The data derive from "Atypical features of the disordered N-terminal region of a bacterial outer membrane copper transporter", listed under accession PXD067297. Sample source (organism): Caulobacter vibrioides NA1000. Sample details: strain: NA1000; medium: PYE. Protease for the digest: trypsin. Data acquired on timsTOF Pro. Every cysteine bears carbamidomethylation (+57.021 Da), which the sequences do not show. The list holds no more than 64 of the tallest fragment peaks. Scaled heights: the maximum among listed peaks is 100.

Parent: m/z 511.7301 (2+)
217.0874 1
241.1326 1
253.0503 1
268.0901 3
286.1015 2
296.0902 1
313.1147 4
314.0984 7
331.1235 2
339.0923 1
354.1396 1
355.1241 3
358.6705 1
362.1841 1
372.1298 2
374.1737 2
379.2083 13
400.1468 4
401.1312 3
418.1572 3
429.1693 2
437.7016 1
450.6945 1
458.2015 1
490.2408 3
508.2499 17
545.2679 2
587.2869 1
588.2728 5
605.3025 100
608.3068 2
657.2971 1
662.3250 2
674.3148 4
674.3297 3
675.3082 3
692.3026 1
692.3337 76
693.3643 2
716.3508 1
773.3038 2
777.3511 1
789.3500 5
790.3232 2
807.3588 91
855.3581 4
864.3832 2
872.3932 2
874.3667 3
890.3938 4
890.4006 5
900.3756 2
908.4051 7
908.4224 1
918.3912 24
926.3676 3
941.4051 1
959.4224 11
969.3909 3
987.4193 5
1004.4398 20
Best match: NTDSPEFGR - almost certain, 99%
Modified residues: none
Formula: C42H63N13O17
Error: -0.8 ppm
Matched intensity: 73%
Bonds covered: 6 of 8
Protein: Vitamin B12 receptor (CCNA_01826, A0A0H3C7I0)
Precursor neutral mass: 1021.446 Da
Peptide ends: one end was not made by the enzyme
Peak identities: 313.1147 -> b3-H2O, 314.0984 -> b3-NH3, 331.1235 -> b3, 362.1841 -> y3-NH3, 379.2083 -> y3, 400.1468 -> b4-H2O, 401.1312 -> b4-NH3, 418.1572 -> b4, 490.2408 -> y4-H2O, 508.2499 -> y4, 587.2869 -> y5-H2O, 588.2728 -> y5-NH3, 605.3025 -> y5, 674.3297 -> y6-H2O, 675.3082 -> y6-NH3, 692.3337 -> y6, 773.3038 -> b7-H2O, 789.3500 -> y7-H2O, 807.3588 -> y7, 890.4006 -> y8-H2O, 908.4051 -> y8